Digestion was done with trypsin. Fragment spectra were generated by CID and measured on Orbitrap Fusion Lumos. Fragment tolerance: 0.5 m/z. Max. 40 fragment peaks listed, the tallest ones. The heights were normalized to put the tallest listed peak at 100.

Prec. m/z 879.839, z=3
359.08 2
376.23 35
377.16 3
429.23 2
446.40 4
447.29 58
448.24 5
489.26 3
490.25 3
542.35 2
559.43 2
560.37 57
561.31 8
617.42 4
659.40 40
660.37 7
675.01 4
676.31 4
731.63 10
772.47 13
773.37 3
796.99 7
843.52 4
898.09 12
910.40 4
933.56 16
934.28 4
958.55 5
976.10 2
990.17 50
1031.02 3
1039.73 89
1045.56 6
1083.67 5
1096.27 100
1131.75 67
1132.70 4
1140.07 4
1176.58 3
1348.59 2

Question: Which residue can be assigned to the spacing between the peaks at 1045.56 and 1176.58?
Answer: Delta = 131.02; match: methionine (M) (residue mass 131.04).

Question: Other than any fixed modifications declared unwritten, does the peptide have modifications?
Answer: Yes. On the peptide: a TMT 6/10/11-plex tag on the N-terminus and a TMT 6/10/11-plex tag on K20.

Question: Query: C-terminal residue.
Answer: That is lysine (K).

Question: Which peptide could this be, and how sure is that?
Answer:
* [TMT6plex]-NVHTQTPLLDLMSDALVLAK[TMT6plex]: secure, 99%

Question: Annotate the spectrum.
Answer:
376.23 → y1
377.16 → y1 isotope
429.23 → y2-H2O
447.29 → y2
448.24 → y2 isotope
542.35 → y3-H2O
560.37 → y3
561.31 → y3 isotope
617.42 → b9^2
659.40 → y4
660.37 → y4 isotope
675.01 → b10^2
731.63 → b11^2
772.47 → y5
773.37 → y5 isotope
796.99 → b12^2
843.52 → y6
898.09 → b14^2
910.40 → b6
933.56 → b15^2
958.55 → y7
990.17 → b16^2
1039.73 → b17^2
1045.56 → y8
1096.27 → b18^2
1131.75 → b19^2
1176.58 → y9
1348.59 → b10

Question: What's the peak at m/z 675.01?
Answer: The peak at m/z 675.01 is b10^2: the first 10 residues (NVHTQTPLLD), charge 2+.

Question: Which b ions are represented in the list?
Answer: b6, b9, b10, b11, b12, b14, b15, b16, b17, b18 and b19.

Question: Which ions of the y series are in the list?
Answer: y1, y2, y3, y4, y5, y6, y7, y8 and y9.

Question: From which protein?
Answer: Glycylpeptide N-tetradecanoyltransferase 1 (NMT1, P30419), residues 424 to 443.